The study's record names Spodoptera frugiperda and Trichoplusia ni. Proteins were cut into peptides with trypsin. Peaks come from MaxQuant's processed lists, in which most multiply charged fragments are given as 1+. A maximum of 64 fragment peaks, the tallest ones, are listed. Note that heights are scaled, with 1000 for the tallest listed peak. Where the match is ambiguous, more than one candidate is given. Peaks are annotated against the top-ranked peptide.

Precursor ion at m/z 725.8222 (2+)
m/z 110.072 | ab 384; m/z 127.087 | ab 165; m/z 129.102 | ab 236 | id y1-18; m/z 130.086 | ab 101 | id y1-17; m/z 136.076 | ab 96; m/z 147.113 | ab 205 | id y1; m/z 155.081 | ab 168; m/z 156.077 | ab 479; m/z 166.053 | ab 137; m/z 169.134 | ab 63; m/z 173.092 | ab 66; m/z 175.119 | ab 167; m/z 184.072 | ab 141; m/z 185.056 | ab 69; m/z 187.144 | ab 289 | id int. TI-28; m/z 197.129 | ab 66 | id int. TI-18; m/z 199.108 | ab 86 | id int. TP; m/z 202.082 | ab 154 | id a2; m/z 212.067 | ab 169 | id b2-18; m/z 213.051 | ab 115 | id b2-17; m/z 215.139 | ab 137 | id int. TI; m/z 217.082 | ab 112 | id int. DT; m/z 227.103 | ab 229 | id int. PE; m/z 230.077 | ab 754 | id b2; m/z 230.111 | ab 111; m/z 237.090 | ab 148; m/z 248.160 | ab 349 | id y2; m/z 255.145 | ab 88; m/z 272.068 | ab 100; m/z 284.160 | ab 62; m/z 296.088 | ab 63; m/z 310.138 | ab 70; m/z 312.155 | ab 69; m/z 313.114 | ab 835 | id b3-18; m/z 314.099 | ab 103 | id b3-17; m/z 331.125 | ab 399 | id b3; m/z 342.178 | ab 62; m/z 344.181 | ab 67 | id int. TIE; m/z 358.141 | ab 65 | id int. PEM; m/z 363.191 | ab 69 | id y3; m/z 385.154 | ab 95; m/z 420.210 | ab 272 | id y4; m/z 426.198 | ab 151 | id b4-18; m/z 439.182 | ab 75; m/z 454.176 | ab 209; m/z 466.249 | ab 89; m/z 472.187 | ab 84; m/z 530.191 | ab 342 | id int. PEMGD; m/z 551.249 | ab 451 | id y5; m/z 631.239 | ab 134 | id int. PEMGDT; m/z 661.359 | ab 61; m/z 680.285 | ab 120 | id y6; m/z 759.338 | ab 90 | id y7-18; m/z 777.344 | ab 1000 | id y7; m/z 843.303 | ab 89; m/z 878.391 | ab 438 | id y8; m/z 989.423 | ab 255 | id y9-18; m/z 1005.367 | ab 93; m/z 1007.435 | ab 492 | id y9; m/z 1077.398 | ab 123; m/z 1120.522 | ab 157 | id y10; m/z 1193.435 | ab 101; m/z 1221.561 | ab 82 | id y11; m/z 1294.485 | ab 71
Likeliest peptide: NDTIETPEMGDTK
Est. probability: 99%
Lower-ranked matches: nothing close
Modifications: none
Intensity explained: 69%
Cleavages seen: 11 of 12
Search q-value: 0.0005
Source protein: WD repeat-containing protein 47 isoform X1 (LOC118269030, A0A9R0E7G7)
Residues: 541-553
Taxon: Spodoptera frugiperda
Residues whose order the peaks leave open: N1-D2